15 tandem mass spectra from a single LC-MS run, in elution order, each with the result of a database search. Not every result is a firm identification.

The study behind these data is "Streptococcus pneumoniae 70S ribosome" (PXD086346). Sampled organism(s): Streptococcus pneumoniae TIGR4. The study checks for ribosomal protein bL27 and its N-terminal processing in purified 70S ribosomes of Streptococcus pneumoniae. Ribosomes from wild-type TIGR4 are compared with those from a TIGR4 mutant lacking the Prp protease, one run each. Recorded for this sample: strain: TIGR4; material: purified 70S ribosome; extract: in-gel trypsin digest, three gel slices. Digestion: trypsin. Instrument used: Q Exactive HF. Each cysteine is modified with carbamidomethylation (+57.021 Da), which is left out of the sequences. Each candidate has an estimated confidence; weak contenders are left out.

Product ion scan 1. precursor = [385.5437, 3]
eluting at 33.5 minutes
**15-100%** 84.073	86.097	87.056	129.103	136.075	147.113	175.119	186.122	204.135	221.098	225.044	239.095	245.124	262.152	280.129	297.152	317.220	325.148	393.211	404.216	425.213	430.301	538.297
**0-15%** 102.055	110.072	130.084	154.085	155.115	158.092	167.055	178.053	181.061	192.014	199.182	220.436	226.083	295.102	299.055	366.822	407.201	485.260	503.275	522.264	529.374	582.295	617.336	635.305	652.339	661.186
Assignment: KTSSVNIYSR
Assignment confidence: firm
Fragment assignments:
* 425.213 = y3
* 86.097 = L/I immonium
* 175.119 = y1
* 262.152 = y2
* 136.075 = Y immonium
* 404.216 = b4
* 538.297 = y4
* 245.124 = y2-NH3
* 87.056 = N immonium
* 158.092 = y1-NH3
* 652.339 = y5
* 503.275 = b5
* 617.336 = b6
* 407.201 = y3-H2O
* 635.305 = y5-NH3

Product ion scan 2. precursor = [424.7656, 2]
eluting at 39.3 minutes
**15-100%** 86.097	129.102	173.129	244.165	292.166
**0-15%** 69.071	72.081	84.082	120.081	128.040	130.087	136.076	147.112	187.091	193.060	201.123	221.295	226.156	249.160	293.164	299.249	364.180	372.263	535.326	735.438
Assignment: ISIYKPK
Assignment confidence: firm
Fragment assignments:
* 86.097 = L/I immonium
* 129.102 = y1-H2O
* 244.165 = y2
* 173.129 = a2
* 292.166 = internal YK
* 201.123 = b2
* 84.082 = K-NH3 immonium
* 136.076 = Y immonium
* 147.112 = y1
* 226.156 = y2-H2O
* 130.087 = y1-NH3
* 372.263 = y3
* 735.438 = y6
* 535.326 = y4

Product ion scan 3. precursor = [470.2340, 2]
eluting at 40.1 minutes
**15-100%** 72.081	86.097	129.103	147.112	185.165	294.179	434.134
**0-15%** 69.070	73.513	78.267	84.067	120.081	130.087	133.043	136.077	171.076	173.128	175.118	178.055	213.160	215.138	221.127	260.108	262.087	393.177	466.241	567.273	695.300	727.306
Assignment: IVCTGDFK
Assignment confidence: firm
Fragment assignments:
* 86.097 = L/I immonium
* 185.165 = a2
* 294.179 = y2
* 129.103 = y1-H2O
* 72.081 = V immonium
* 147.112 = y1
* 434.134 = internal CTGD
* 213.160 = b2
* 120.081 = F immonium
* 727.306 = y6
* 133.043 = C(cam) immonium
* 130.087 = y1-NH3
* 567.273 = y5
* 260.108 = internal VC

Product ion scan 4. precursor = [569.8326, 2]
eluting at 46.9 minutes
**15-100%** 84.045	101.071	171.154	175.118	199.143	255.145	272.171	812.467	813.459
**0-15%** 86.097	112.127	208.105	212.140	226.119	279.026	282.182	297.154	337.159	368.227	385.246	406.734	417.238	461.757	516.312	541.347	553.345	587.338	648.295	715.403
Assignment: VVQPQAVIER
Assignment confidence: firm
Fragment assignments:
* 812.467 = y7
* 101.071 = Q immonium
* 175.118 = y1
* 199.143 = b2
* 84.045 = E-H2O immonium
* 417.238 = y3
* 461.757 = y8-H2O++
* 86.097 = L/I immonium
* 715.403 = y6
* 516.312 = y4
* 297.154 = internal PQA
* 406.734 = y7++

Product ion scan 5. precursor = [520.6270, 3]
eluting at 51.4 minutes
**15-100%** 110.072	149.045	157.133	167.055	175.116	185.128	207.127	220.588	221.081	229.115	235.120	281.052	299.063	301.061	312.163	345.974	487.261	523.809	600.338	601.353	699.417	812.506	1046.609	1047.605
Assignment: LASNQPHIVIGTPGR
Assignment confidence: firm
Fragment assignments:
* 699.417 = y7
* 157.133 = a2
* 1047.605 = y10 13C
* 235.120 = internal PH
* 1046.609 = y10
* 185.128 = b2
* 600.338 = y6
* 487.261 = y5
* 812.506 = y8
* 312.163 = y3-NH3
* 523.809 = y10++
* 110.072 = H immonium
* 175.116 = y1

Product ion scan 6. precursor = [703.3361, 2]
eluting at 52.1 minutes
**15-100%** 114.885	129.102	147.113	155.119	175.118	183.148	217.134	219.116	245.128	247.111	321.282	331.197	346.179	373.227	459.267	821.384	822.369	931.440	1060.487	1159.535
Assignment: M(+15.99)VVEDELDNGIR
Assignment confidence: good
Fragment assignments:
* 219.116 = a2
* 1060.487 = y9
* 459.267 = y4
* 247.111 = b2
* 931.440 = y8
* 346.179 = b3
* 175.118 = y1

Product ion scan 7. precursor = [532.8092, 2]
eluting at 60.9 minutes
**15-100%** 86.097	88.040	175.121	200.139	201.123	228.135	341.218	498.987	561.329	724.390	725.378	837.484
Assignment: NLIYTAITR
Assignment confidence: firm
Fragment assignments:
* 200.139 = a2
* 86.097 = L/I immonium
* 724.390 = y6
* 228.135 = b2
* 837.484 = y7
* 341.218 = b3
* 175.121 = y1
* 561.329 = y5

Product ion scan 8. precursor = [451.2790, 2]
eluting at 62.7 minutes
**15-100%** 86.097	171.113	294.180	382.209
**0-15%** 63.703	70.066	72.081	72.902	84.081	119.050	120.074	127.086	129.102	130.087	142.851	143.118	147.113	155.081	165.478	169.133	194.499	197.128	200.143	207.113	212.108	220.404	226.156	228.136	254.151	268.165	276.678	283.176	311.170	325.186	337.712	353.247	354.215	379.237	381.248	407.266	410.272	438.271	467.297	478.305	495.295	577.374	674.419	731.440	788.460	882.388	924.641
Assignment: LGGPVAIFK
Assignment confidence: firm
Fragment assignments:
* 86.097 = L/I immonium
* 171.113 = b2
* 294.180 = y2
* 478.305 = y4
* 147.113 = y1
* 127.086 = internal GP-CO
* 169.133 = internal PV-CO
* 143.118 = a2
* 155.081 = internal GP
* 407.266 = y3
* 129.102 = y1-H2O
* 325.186 = b4
* 788.460 = y8
* 70.066 = P immonium
* 495.295 = b6
* 268.165 = internal PVA
* 228.136 = b3
* 84.081 = K-NH3 immonium
* 311.170 = internal GGPV
* 467.297 = a6
* 337.712 = y6++
* 130.087 = y1-NH3
* 577.374 = y5
* 254.151 = internal GPV
* 381.248 = internal PVAI
* 197.128 = internal PV
* 674.419 = y6
* 731.440 = y7
* 200.143 = a3
* 72.081 = V immonium

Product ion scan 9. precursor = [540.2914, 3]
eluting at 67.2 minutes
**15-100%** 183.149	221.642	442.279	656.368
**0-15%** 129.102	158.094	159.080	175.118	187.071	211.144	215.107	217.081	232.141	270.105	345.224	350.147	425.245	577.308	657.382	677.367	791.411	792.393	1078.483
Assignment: KWYVVDATDVPLGR
Assignment confidence: firm
Fragment assignments:
* 442.279 = y4
* 221.642 = y4++
* 183.149 = internal PL-CO
* 656.368 = y6
* 345.224 = y3
* 175.118 = y1
* 791.411 = b6
* 577.308 = b4
* 217.081 = internal TD
* 158.094 = b2++
* 232.141 = y2
* 211.144 = internal PL
* 425.245 = y4-NH3
* 350.147 = internal WY
* 187.071 = internal DA

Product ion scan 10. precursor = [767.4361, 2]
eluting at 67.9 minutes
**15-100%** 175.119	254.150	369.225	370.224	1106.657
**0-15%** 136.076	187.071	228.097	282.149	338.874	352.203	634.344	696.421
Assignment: EGIQPTVILVDPPR
Assignment confidence: good
Fragment assignments:
* 369.225 = y3
* 1106.657 = y10
* 175.119 = y1
* 187.071 = b2
* 282.149 = b3-H2O
* 352.203 = y3-NH3

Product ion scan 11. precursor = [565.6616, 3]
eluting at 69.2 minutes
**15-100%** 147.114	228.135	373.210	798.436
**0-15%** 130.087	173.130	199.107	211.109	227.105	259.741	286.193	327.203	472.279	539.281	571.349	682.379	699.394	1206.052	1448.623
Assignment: VTIQNLEVVQVVPEK
Assignment confidence: good
Fragment assignments:
* 373.210 = y3
* 228.135 = internal NL
* 798.436 = b7
* 147.114 = y1
* 571.349 = y5
* 699.394 = y6
* 327.203 = internal VVQ
* 682.379 = y6-NH3
* 539.281 = b5-NH3
* 227.105 = internal PE
* 472.279 = y4
* 130.087 = y1-NH3
* 199.107 = internal PE-CO
* 173.130 = a2

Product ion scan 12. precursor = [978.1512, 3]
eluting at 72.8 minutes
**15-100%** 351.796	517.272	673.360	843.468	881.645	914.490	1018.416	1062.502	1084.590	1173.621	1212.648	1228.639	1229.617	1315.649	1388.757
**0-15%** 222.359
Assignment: VAEEYKDNIYYTQSGSGIAGLGVNIDR
Assignment confidence: tentative
Fragment assignments:
* 914.490 = y9
* 843.468 = y8
* 673.360 = y6
* 1062.502 = b9
* 1084.590 = y11
* 1228.639 = y13
* 517.272 = y4

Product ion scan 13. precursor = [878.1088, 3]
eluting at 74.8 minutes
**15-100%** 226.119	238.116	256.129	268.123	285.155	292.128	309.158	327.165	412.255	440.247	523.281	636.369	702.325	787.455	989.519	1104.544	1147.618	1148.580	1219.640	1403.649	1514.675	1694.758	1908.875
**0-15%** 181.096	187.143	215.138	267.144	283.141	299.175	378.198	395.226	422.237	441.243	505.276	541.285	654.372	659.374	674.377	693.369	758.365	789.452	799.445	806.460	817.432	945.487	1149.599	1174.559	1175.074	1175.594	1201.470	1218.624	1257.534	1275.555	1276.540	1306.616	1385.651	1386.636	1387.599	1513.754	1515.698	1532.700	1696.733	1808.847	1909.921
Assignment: NGLPGTAITLYQPSDDSDIRELEK
Assignment confidence: good
Fragment assignments:
* 1403.649 = y12
* 285.155 = b3
* 327.165 = internal PGTA
* 787.455 = y6
* 1694.758 = y14
* 268.123 = b3-NH3
* 256.129 = internal PGT
* 440.247 = internal PGTAI
* 1514.675 = y13-NH3
* 702.325 = y12++
* 989.519 = y8
* 238.116 = internal PGT-H2O
* 1104.544 = y9
* 1908.875 = y16
* 1386.636 = y12-NH3
* 1385.651 = y12-H2O
* 674.377 = y5
* 1306.616 = y11
* 267.144 = b3-H2O
* 1174.559 = y21++
* 378.198 = internal TLY

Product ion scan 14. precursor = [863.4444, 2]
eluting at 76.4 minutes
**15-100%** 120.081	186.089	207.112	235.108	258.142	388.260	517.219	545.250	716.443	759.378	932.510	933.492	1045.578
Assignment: SFGQNFLTDTNILQK
Assignment confidence: good
Fragment assignments:
* 207.112 = a2
* 932.510 = y8
* 120.081 = F immonium
* 388.260 = y3
* 1045.578 = y9
* 235.108 = b2
* 258.142 = y2-NH3
* 716.443 = y6
* 186.089 = internal GQ

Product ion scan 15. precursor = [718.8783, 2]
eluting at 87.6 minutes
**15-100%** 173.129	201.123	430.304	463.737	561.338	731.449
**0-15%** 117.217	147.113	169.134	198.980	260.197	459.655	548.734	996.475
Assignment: SIEGTAM(+15.99)GIMGLLK
Assignment confidence: good
Fragment assignments:
* 173.129 = a2
* 201.123 = b2
* 731.449 = y7
* 430.304 = y4
* 561.338 = y5
* 260.197 = y2
* 147.113 = y1